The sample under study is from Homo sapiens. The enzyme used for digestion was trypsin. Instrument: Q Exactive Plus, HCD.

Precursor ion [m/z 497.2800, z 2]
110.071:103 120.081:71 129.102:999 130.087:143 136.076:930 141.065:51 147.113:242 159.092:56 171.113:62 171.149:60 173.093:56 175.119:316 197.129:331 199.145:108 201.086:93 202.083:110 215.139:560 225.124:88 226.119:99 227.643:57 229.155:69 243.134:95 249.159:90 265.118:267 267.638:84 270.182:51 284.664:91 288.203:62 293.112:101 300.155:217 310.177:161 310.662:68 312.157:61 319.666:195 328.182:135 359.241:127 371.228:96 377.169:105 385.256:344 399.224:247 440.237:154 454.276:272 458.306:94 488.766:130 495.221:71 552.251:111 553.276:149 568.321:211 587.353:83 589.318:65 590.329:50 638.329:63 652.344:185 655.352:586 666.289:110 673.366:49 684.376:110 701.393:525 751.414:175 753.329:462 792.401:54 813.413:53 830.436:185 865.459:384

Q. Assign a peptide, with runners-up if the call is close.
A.
* KNVVGWYK, 0.99

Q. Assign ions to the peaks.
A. 147.113 [y1]; 310.177 [y2]; 553.276 [y4]; 652.344 [y5]; 751.414 [y6]; 865.459 [y7]; 684.376 [b6]; 129.102 [y1-H2O]; 130.087 [y1-NH3]; 226.119 [b2-NH3]; 488.766 [parent-NH3^2+]; 136.076 [Imm-Y]; 159.092 [Imm-W]

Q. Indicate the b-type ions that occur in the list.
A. b6.